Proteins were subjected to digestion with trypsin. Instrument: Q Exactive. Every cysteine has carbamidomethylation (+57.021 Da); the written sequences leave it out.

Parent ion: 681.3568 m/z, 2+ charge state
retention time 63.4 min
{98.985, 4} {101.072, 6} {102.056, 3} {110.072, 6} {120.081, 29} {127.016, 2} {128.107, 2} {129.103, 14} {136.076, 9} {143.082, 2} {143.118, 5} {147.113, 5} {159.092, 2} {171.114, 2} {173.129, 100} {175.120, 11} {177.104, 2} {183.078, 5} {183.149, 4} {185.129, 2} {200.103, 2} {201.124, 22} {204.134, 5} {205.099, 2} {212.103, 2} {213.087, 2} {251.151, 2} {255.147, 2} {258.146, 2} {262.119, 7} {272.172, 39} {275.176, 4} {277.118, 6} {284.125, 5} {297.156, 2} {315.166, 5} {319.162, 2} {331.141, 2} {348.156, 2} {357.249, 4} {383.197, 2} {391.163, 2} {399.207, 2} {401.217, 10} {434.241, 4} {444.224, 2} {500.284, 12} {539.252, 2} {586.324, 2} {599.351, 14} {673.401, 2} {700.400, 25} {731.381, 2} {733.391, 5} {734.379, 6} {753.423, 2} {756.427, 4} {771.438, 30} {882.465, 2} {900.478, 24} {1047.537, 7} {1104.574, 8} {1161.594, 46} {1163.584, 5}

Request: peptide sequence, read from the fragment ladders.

The precursor appears at m/z 681.3568 with charge 2+; its neutral mass is 1360.699 Da.

Start at 19.018 (water plus a proton) and follow the y series from the C-terminus:
y1 175.120: +156.102 = R
y2 272.172: +97.052 = P
y3 401.217: +129.045 = E
y4 500.284: +99.067 = V
y5 599.351: +99.067 = V
y6 700.400: +101.049 = T
y7 771.438: +71.038 = A
y8 900.478: +129.040 = E
y9 1047.537: +147.059 = F
y10 1104.574: +57.037 = G
y11 1161.594: +57.020 = G
Spacing between the final y ion and MH+: 200.11 = a gap, perhaps L/I + S, or T + V

b ladder from the N-terminus, baseline proton = 1.007:
b2 201.124: +200.117 = a gap, perhaps L/I + S, or T + V
b3 258.146: +57.022 = G
b4 315.166: +57.020 = G

Reading, N- to C-terminus: [200.117 Da]GGFEATVVEPR (unresolved stretches are given as masses).

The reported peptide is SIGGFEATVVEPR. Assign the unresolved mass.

200.117: SI, 200.116 by calculation
Calculated mass 1360.699 Da; observed 1360.699 Da.

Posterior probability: 0.99
Fragment ions: 102.056 is imm(E); 120.081 is imm(F); 143.118 is internal IG-CO; 171.114 is internal IG; 173.129 is a2; 175.120 is y1; 177.104 is internal GF-CO; 201.124 is b2; 205.099 is internal GF; 255.147 is y2-NH3; 258.146 is b3; 262.119 is internal GGF; 272.172 is y2; 277.118 is internal FE; 297.156 is b4-H2O; 315.166 is b4; 348.156 is internal FEA; 391.163 is internal GGFE; 401.217 is y3; 444.224 is b5-H2O; 500.284 is y4; 599.351 is y5; 700.400 is y6; 753.423 is y7-H2O; 771.438 is y7; 882.465 is y8-H2O; 900.478 is y8; 1047.537 is y9; 1104.574 is y10; 1161.594 is y11